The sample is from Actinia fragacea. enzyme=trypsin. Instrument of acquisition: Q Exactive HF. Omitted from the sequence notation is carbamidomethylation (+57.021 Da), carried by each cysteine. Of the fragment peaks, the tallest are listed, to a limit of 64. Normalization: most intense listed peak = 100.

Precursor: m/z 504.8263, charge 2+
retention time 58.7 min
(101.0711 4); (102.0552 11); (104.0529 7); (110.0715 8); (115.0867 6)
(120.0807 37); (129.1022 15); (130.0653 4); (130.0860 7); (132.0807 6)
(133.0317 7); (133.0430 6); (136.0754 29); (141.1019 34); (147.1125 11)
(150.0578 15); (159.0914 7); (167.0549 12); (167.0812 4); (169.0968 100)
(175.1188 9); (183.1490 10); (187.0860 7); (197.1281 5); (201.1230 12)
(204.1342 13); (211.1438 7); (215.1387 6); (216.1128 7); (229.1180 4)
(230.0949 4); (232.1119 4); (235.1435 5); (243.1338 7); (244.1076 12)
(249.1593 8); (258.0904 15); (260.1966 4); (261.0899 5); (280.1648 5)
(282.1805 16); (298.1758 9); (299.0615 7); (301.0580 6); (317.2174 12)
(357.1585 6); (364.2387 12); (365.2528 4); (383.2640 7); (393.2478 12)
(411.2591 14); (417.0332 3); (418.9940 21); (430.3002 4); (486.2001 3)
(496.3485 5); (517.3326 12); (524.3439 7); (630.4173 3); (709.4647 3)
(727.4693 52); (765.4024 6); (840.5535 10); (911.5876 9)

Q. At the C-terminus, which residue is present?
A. K, lysine.

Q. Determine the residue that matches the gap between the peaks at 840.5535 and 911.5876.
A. Spacing 71.0341 -> alanine (A), residue mass 71.0371.

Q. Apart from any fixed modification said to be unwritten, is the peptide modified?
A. No modifications to list.

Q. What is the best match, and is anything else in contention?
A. PALPISILGK
P(correct): 99%

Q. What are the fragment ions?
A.
129.1022	y1-H2O
130.0860	y1-NH3
141.1019	a2
147.1125	y1
169.0968	b2
183.1490	int LP-CO
201.1230	int IS
204.1342	y2
211.1438	int LP
280.1648	int PIS-H2O
282.1805	b3
298.1758	int PIS
317.2174	y3
364.2387	y7 2+
411.2591	int LPIS
430.3002	y4
517.3326	y5
524.3439	int PISIL
630.4173	y6
709.4647	y7-H2O
727.4693	y7
840.5535	y8
911.5876	y9

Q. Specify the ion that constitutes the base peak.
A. Ion: b2. m/z: 169.0968. Corresponds to the first 2 residues (PA), charge 1+.

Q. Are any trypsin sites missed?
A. None.